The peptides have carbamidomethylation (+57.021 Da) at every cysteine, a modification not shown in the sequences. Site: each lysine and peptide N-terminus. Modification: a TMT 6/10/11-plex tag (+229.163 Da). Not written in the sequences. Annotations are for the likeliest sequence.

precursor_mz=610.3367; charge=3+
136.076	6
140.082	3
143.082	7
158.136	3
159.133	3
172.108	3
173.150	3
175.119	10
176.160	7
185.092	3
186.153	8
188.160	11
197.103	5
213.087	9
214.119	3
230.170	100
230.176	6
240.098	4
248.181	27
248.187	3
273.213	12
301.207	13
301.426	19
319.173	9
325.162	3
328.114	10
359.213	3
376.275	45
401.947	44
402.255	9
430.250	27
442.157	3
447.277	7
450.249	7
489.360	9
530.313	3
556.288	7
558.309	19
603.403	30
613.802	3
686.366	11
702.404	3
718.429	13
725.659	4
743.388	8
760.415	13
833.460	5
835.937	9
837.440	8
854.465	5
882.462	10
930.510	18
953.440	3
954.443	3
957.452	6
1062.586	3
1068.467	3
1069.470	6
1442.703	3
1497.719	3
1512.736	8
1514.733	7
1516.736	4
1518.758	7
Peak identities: cleaved tag (230.170) | a_1 (273.213) | b_1 (301.207) | int. PDD (328.114) | y_1 (376.275) | a_2 (402.255) | b_2 (430.250) | int. PDDN (442.157) | b_6(2+) (450.249) | y_2 (489.360) | a_3 (530.313) | b_8(2+) (556.288) | b_3 (558.309) | y_3 (603.403) | b_9(2+) (613.802) | b_4 (686.366) | y_4 (718.429) | b_5 (743.388) | y_5 (833.460) | b_6-NH3 (882.462) | y_6 (930.510)
Peptide: AEQQGRPDDNLK
Estimated probability: 0.99
PTMs: only the fixed ones; Elemental formula: C71[13C]8H131N21[15N]2O26; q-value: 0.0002; Protein's organism: Mus musculus

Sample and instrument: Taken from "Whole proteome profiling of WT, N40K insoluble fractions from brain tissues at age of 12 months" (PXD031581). The origin of the sample is Mus musculus. The sample: run type: fraction series; material: hippocampus; time: 12 months of age; extract: RIPA-insoluble fraction (8 M urea, 2% SDS); tmt mix: wild type and N40K transgenic; fraction: 25. Enzyme used for proteolysis: trypsin. Precursors were fragmented using HCD; instrument: Q Exactive HF.